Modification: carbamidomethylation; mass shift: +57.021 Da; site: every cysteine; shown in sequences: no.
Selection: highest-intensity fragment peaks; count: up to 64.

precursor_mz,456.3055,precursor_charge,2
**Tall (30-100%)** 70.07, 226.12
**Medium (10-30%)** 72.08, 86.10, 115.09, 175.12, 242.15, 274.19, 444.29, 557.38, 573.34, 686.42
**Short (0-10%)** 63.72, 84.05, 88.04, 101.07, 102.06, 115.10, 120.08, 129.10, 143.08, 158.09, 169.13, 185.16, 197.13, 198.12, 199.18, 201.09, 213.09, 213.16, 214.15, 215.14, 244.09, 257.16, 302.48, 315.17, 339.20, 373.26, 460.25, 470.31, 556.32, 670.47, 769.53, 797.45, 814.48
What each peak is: 175.12 y1+ | 444.29 y4+ | 557.38 y5+ | 670.47 y6+ | 769.53 y7+ | 143.08 b2+ | 242.15 b3+ | 158.09 y1-NH3+ | 115.09 a2+ | 214.15 a3+ | 72.08 imm V | 86.10 imm L/I
Peptide matches:
1) AAVLLGVLR - almost certain, 98%
Modified residues: none; Chemical formula: C42H78N12O10; Calculated mass: 910.5964 Da; Precursor mass error: +0.1 ppm; Explained intensity: 33%; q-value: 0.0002; Precursor neutral mass: 910.596 Da; Stretches of unproven order: G6-L8

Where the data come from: Species: Microbacterium sp. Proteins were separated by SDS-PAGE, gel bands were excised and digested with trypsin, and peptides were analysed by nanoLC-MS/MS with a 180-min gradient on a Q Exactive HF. Sample details: strain: HG3. Digestion: trypsin. The mass spectrometer was Q Exactive HF.